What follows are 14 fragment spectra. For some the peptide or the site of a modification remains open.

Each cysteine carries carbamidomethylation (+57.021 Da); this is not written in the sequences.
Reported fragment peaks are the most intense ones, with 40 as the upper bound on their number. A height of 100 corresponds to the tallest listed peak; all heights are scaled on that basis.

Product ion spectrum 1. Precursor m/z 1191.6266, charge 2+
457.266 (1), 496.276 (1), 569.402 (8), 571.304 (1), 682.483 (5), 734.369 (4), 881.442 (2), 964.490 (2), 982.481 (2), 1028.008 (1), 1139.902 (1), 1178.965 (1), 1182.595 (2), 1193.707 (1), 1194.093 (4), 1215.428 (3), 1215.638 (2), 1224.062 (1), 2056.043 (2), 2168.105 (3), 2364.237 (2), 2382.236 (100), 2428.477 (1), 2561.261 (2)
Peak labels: 569.402 is y5, 682.483 is y6 +L, 1028.008 is y20(2+), 2168.105 is y21 +L, 457.266 is b4, 571.304 is b6 +GG, 734.369 is b7 +Y, 881.442 is b8 +F, 982.481 is b9 +T, 496.276 is b5-18, 964.490 is b9-18, 2382.236 is parent
Candidate: TLLEGGYFTGN[+0.9840]GDSSTVLPLVLK
Reliability: 75%
Not ruled out: other - 25%

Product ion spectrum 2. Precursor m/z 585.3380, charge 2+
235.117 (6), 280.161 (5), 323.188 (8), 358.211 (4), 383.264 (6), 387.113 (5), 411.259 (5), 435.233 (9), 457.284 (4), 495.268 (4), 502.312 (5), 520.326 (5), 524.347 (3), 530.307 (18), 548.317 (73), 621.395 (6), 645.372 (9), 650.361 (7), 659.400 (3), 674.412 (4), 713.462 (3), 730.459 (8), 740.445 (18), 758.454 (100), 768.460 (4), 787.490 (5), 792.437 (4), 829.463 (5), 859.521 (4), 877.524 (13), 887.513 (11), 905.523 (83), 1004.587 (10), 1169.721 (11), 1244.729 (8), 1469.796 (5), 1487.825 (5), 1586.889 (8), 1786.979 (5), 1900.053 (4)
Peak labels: 235.117 is b2 +HP, 435.233 is b4 +SL, 548.317 is b5 +I, 645.372 is b6 +P, 323.188 is b6(2+), 758.454 is b7 +L, 905.523 is b8 +F, 1004.587 is b9 +V, 530.307 is b5-18, 740.445 is b7-18, 887.513 is b8-18, 520.326 is a5, 730.459 is a7, 877.524 is a8, 358.211 is int PLF, 411.259 is int PSLI, 621.395 is int PSLIPL
Candidate: HPSLIPLFVF
Reliability: 99%
Not ruled out: none close
Formula: C60H88N12O12
Mass error: -2.6 ppm
Backbone bonds with an ion: 7 of 9
Taxon: Mus musculus

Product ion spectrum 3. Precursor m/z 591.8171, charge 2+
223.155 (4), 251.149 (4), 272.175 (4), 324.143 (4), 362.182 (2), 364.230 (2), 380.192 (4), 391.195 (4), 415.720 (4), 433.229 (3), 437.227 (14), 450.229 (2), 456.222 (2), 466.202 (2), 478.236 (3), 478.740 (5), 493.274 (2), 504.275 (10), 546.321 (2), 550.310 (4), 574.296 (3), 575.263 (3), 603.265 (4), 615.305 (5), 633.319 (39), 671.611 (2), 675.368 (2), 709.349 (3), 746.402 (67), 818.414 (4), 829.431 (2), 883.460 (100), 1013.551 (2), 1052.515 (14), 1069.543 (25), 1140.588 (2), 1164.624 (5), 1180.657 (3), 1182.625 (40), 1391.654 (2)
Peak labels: 391.195 is y3 +TDR, 504.275 is y4 +I, 633.319 is y5 +E, 746.402 is y6 +L, 883.460 is y7 +H, 1069.543 is y8 +W, 437.227 is b3 +LWH, 550.310 is b4 +L, 615.305 is y5-18, 433.229 is y7-18(2+), 1052.515 is y8-17, 272.175 is a2, 1182.625 is parent, 223.155 is int HL-28, 251.149 is int HL, 324.143 is int WH, 362.182 is int HLE-18, 380.192 is int HLE, 493.274 is int HLEI
Candidate: LWHLEITDR
Reliability: 99%
Not ruled out: none close
Formula: C54H83N15O15
Mass error: +0.3 ppm
Backbone bonds with an ion: 6 of 8

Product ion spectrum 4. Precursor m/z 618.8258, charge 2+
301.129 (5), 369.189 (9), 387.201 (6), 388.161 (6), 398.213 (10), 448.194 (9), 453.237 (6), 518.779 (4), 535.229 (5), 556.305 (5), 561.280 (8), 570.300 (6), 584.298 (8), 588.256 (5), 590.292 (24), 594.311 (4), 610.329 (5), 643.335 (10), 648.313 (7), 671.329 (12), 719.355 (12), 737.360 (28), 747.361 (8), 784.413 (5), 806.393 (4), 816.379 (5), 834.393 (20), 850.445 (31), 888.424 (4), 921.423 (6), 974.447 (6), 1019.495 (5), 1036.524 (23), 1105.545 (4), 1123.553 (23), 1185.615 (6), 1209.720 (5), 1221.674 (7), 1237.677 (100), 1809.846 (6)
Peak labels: 453.237 is y4, 590.292 is y5 +H, 737.360 is y6 +F, 850.445 is y7 +L, 1036.524 is y8 +W, 1123.553 is y9 +S, 387.201 is b3 +ISW, 784.413 is b6 +LFH, 1105.545 is b9 +YSA, 719.355 is y6-18, 388.161 is int HYS, 448.194 is int FHY, 535.229 is int FHYS, 561.280 is int LFHY, 584.298 is int WLFH
Candidate: ISWLFHYSAL
Reliability: 99%
Not ruled out: none close
Formula: C62H85N13O14
Mass error: +2.5 ppm
Backbone bonds with an ion: 7 of 9
Taxon: Mus musculus

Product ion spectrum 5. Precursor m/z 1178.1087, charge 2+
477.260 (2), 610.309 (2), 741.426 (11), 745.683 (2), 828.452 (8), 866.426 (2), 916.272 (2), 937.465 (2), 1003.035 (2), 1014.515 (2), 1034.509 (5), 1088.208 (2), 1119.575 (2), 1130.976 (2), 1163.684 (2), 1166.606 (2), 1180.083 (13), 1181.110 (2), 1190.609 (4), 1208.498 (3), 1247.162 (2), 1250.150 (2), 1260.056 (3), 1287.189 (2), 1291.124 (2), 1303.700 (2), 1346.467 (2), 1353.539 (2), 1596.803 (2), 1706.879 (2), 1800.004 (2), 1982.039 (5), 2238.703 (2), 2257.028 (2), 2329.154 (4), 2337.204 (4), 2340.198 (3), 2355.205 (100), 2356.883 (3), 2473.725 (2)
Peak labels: 741.426 is y7, 828.452 is y8 +S, 1119.575 is y10 +QY, 1190.609 is y11 +A, 1303.700 is y12 +L, 866.426 is b9, 1034.509 is b11-18, 1596.803 is b16-18, 2355.205 is parent
Candidate: TSSVYGSLASVLAQYSPQQLAGK
Reliability: 90%
Not ruled out: none close
Formula: C104H167N27O35
Mass error: -3.8 ppm
Backbone bonds with an ion: 6 of 22
Taxon: Mus musculus

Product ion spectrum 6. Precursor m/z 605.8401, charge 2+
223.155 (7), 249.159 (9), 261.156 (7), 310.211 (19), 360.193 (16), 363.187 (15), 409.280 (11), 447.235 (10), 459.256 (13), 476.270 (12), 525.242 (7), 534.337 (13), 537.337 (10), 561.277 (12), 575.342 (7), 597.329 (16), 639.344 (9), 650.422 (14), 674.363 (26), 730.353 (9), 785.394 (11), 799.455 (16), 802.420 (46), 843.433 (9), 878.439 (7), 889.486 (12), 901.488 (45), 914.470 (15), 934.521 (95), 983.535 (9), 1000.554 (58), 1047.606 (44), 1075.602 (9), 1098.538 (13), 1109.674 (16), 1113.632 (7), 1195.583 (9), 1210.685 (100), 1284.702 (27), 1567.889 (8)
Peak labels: 363.187 is y3 +TDK, 476.270 is y4 +I, 575.342 is y5 +V, 934.521 is y8 +YT[-18.0106]L, 1047.606 is y9 +L, 459.256 is y8-17(2+), 249.159 is a2, 597.329 is parent-17(2+), 360.193 is int LYT[-18.0106], 409.280 is int T[-18.0106]LVI
Candidate: YLYT[-18.0106]LVITDK
Reliability: 85%
Not ruled out: other - 15%
Formula: C59H91N11O16
Mass error: +0.9 ppm
Backbone bonds with an ion: 5 of 9
Taxon: Mus musculus

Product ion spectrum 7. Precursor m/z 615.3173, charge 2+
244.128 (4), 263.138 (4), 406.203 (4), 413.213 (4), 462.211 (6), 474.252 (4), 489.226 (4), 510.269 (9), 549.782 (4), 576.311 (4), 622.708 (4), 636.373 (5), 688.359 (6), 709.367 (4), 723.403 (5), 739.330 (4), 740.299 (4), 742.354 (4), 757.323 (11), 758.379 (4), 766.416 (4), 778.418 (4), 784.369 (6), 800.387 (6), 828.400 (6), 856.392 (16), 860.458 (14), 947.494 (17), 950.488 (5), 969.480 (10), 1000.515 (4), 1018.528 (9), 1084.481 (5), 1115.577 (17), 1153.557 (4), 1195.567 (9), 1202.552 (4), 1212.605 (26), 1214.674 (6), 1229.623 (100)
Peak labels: 636.373 is y5, 723.403 is y6 +S, 860.458 is y7 +H, 947.494 is y8 +S, 474.252 is y8(2+), 1018.528 is y9 +A, 1115.577 is y10 +P, 757.323 is b7, 856.392 is b8 +V, 969.480 is b9 +L, 244.128 is y2-17, 1000.515 is y9-18, 549.782 is y10-17(2+), 489.226 is b5-18, 740.299 is b7-17, 828.400 is a8, 1229.623 is parent
Candidate: NPASHSYVLNK
Reliability: 99%
Not ruled out: none close
Formula: C54H84N16O17
Mass error: +0.0 ppm
Backbone bonds with an ion: 9 of 10
Taxon: Mus musculus

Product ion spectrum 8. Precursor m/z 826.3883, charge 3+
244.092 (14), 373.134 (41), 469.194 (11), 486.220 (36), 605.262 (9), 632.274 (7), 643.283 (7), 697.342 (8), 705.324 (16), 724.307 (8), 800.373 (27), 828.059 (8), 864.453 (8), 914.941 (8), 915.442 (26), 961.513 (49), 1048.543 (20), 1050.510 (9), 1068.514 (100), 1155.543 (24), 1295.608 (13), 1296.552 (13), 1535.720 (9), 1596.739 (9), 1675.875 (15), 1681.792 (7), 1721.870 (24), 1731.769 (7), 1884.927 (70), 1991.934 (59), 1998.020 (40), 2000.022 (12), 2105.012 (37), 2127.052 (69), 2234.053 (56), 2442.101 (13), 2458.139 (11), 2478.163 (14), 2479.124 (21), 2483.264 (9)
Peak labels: 1068.514 is y9, 1155.543 is y10 +S, 1681.792 is y14, 914.941 is y15(2+) +F, 1991.934 is y16 +Y, 2105.012 is y17 +L, 2234.053 is y18 +E, 244.092 is b2 +DQ, 373.134 is b3 +E, 486.220 is b4 +L, 605.262 is b9(2+), 705.324 is b11(2+) +LS, 1050.510 is y9-18, 469.194 is b4-17
Candidate: DQELYFFHELSP[+15.9949]GSCFFLPK
Reliability: 35%
Not ruled out: other - 65%

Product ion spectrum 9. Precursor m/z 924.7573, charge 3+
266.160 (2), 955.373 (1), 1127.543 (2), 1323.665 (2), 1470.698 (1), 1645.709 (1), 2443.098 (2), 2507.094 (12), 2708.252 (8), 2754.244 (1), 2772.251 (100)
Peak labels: 955.373 is y7, 2507.094 is y20, 266.160 is b2 +HK, 1470.698 is b12, 2443.098 is y20-64, 2772.251 is parent
Candidate: HKPFVSHFM[+31.9898]PVMFSLTWDM[+15.9949]ACR
Reliability: 25%
Not ruled out: HKPFVSHFMPVM[+31.9898]FSLTWDM[+15.9949]ACR - 10%; other - 65%

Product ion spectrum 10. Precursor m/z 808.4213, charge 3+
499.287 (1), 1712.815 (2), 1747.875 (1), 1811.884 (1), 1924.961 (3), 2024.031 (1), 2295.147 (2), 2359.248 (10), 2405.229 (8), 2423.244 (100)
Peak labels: 1712.815 is y15, 1811.884 is y16 +V, 1924.961 is y17 +I, 2024.031 is y18 +V, 2295.147 is y21 +GDV, 499.287 is b5, 1747.875 is y16-64, 2423.244 is parent
Candidate: KGDVVIVLTGWRP[+15.9949]GSGFTNTM[+15.9949]R
Reliability: 35%
Not ruled out: other - 65%

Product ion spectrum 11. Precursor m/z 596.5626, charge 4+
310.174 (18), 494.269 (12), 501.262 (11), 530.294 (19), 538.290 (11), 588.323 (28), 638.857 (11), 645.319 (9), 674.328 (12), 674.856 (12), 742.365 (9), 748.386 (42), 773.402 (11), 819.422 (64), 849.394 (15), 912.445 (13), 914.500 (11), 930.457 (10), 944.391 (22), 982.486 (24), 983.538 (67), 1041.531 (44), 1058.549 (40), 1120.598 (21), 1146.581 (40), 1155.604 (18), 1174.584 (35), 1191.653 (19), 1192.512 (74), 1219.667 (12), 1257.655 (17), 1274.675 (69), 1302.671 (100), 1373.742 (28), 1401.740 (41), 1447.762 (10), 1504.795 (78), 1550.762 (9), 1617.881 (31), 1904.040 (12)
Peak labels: 310.174 is y2 +YK, 538.290 is y4 +LD, 748.386 is y6 +N[-17.0265]I, 819.422 is y7 +A, 982.486 is y8 +Y, 914.500 is b8, 1058.549 is b10 +SG, 1155.604 is b11 +P, 1302.671 is b12 +F, 1401.740 is b13 +V, 1041.531 is b10-17, 1274.675 is a12, 1373.742 is a13
Candidate: KPPAHVFHSGPFVYAN[-17.0265]ILDYK
Reliability: 70%
Not ruled out: other - 30%

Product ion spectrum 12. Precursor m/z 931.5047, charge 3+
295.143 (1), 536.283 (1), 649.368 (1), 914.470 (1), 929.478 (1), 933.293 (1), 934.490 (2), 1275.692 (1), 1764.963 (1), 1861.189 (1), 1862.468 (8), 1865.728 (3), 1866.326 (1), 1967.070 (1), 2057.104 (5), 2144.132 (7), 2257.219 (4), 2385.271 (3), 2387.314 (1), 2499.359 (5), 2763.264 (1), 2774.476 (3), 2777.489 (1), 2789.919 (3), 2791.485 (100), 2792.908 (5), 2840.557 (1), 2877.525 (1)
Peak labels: 1275.692 is y11, 2057.104 is y18, 2144.132 is y19 +S, 2257.219 is y20 +L, 2385.271 is y21 +Q, 295.143 is b2 +FF, 536.283 is b4 +LQ, 649.368 is b5 +L
Candidate: FFLQLSPSHYALLHYHHGAVTLLK
Reliability: 90%
Not ruled out: none close
Formula: C135H198N34O31
Mass error: -1.4 ppm
Backbone bonds with an ion: 6 of 23
Taxon: Mus musculus

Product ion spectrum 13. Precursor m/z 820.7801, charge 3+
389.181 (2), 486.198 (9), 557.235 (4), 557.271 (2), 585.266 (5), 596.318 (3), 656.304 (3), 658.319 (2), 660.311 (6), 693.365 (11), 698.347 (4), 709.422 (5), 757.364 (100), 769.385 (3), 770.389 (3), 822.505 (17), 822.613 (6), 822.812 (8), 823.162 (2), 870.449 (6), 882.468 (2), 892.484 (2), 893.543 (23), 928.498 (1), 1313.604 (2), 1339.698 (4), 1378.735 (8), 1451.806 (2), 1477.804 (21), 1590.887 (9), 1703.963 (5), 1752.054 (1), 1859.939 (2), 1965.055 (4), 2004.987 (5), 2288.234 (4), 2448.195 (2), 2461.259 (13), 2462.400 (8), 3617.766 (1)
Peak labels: 660.311 is y6, 757.364 is y7 +P, 870.449 is y8 +I, 709.422 is b7, 822.505 is b8 +L, 893.543 is b9 +A, 1378.735 is b13, 1477.804 is b14 +V, 1590.887 is b15 +L, 1703.963 is b16 +I, 693.365 is y7-64, 486.198 is int PSWD, 585.266 is int PSWDV, 698.347 is int PSWDVL
Candidate: PSLGLQLLAPSWDVLIPPGSPM[+15.9949]R
Reliability: 45%
Not ruled out: PSLGLQLLAPSWDVLIPP[+15.9949]GSPMR - 40%; other - 15%
Taxon: Mus musculus

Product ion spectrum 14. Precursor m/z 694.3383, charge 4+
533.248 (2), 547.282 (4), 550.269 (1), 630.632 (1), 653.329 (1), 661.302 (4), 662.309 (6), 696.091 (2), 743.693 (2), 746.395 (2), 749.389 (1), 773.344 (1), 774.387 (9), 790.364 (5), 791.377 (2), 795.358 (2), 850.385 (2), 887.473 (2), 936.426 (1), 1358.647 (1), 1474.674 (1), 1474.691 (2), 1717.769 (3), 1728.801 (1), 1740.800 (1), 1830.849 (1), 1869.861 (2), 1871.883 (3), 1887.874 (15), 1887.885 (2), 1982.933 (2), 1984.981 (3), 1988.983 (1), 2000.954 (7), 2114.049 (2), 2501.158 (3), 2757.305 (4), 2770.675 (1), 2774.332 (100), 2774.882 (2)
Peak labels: 547.282 is y5, 662.309 is y6 +D, 790.364 is y7 +Q, 795.358 is y14(2+), 1717.769 is y15 +Q, 1830.849 is y16 +I, 1887.874 is y17 +G, 2000.954 is y18 +I, 2114.049 is y19 +L, 533.248 is b4, 661.302 is b5 +Q, 774.387 is b6 +L, 887.473 is b7 +I, 1871.883 is b16, 1984.981 is b17 +L, 2501.158 is b22, 773.344 is y7-17, 850.385 is y15-18(2+), 1869.861 is y17-18, 1982.933 is y18-18, 1740.800 is b15-18, 746.395 is a6, 2774.332 is parent
Candidate: RNDFQLIGIQDGYLSLLQDSGEVR + a calcium ion in place of two protons (+37.947 Da) (site open)
Reliability: 90%
Not ruled out: none close
Taxon: Mus musculus

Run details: In terms of species, the sample is from Mus musculus. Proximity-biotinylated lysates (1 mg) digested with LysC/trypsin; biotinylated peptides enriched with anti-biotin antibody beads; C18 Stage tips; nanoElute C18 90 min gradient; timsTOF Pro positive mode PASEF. Proteins were cut into peptides with trypsin. Measured on timsTOF Pro. The peak lists were processed by MaxQuant, which moves fragments of known charge to their 1+ m/z.